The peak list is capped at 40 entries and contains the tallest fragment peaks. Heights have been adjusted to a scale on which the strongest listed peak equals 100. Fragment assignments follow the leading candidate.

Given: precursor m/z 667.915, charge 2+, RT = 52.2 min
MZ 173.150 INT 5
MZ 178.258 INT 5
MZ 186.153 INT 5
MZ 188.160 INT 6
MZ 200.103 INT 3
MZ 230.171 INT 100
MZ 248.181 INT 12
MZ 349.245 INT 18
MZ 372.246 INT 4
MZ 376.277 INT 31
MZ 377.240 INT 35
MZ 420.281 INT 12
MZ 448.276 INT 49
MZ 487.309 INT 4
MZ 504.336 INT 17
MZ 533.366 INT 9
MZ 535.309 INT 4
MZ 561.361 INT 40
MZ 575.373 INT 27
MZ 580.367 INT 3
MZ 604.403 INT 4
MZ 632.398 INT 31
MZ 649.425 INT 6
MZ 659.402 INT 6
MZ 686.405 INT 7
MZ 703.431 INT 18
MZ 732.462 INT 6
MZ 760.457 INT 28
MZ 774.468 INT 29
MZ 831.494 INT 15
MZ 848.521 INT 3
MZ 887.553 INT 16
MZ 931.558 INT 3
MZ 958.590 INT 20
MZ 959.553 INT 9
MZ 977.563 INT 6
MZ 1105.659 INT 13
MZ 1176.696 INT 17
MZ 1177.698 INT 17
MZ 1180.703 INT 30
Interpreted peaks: 376.277 y1 +K(tmt); 504.336 y2 +Q; 575.373 y3 +A; 703.431 y4 +Q; 774.468 y5 +A; 887.553 y6 +L; 958.590 y7 +A; 377.240 b1 +(tmt)-F; 448.276 b2 +A; 561.361 b3 +L; 632.398 b4 +A; 760.457 b5 +Q; 831.494 b6 +A; 959.553 b7 +Q; 487.309 y2-17; 686.405 y4-17; 349.245 a1; 420.281 a2; 533.366 a3; 604.403 a4; 732.462 a5; 931.558 a7; 659.402 precursor-17^2; 200.103 AQ internal; 230.171 cleaved tag
Possible peptides:
#1 (tmt)-FALAQAQK(tmt): 99%
Modifications: a TMT 6/10/11-plex tag on the N-terminus and a TMT 6/10/11-plex tag on K8
Calculated mass: 1333.8124 Da
Observed mass: 1333.815 Da

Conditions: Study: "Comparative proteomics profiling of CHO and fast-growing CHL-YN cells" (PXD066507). The sample material stems from Cricetulus griseus. The study compares the proteomes of antibody-producing Chinese hamster lung (CHL-YN) cells, antibody-producing CHO-K1 cells and Chinese hamster lung tissue. The aim is to find which features of the fast-growing CHL-YN host come from the tissue and which are unique to the cell line. Biological triplicates of each group were TMT10plex-labelled, pooled and fractionated into 24 fractions, so each run holds all groups. Conditions of this sample: tmt channels: CHO-K1-IgG cells, CHL-YN-IgG cells, lung tissue (triplicates); fraction: 24. Peptides were produced with trypsin as the protease. Spectra from Orbitrap Fusion Lumos, fragmentation method HCD.